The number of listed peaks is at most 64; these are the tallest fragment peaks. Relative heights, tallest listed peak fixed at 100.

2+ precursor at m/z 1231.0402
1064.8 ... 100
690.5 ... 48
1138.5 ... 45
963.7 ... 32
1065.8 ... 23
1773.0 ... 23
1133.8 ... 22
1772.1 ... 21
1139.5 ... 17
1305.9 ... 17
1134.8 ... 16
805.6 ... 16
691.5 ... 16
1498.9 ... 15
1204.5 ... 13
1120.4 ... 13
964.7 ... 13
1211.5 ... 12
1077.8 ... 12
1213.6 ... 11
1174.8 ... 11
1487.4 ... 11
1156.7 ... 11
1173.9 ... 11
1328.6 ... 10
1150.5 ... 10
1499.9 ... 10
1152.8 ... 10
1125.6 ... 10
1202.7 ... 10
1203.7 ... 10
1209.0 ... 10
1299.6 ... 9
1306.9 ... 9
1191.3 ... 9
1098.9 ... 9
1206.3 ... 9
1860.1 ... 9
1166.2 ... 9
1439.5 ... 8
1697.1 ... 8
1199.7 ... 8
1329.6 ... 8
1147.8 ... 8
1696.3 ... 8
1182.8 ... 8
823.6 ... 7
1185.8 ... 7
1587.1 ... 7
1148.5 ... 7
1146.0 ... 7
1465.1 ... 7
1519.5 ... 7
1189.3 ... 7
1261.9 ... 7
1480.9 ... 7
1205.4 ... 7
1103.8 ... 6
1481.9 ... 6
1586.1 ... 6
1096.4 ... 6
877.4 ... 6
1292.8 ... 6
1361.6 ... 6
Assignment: GEFPGDYGW(+31.99)DTAGLSADPEAFAR - 0.85
Modifications: dioxidation on W9 | Elemental formula: C109H149N27O39 | Monoisotopic mass: 2460.0506 Da | Mass error: +6.2 ppm | Bonds covered: 9 of 22
Fragment ions:
* 690.5 = y6+
* 691.5 = y6+ M+1
* 805.6 = y7+
* 823.6 = b8+
* 963.7 = y9+
* 964.7 = y9+ M+1
* 1064.8 = y20++
* 1133.8 = y11+
* 1134.8 = y11+ M+1
* 1138.5 = y21++ or b10-H2O+
* 1156.7 = b10+
* 1202.7 = y22++
* 1305.9 = y13+
* 1306.9 = y13+ M+1
* 1328.6 = b12+
* 1329.6 = b12+ M+1
* 1480.9 = b14-H2O+
* 1481.9 = b14-H2O+ M+1
* 1498.9 = b14+
* 1499.9 = b14+ M+1
* 1586.1 = b15+
* 1587.1 = b15+ M+1
* 1772.1 = b17+
* 1773.0 = b17+ M+1

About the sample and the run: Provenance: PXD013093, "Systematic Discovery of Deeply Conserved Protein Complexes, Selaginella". The sample under study is from Selaginella moellendorffii. The sample: run type: fraction series; material: green tissue; extract: native protein extract, size exclusion chromatography; fraction: SEC fraction 12. Proteolysis was carried out with trypsin. Instrument of acquisition: Orbitrap Fusion Lumos. Low-resolution MS/MS; allow 0.5 m/z on fragment masses.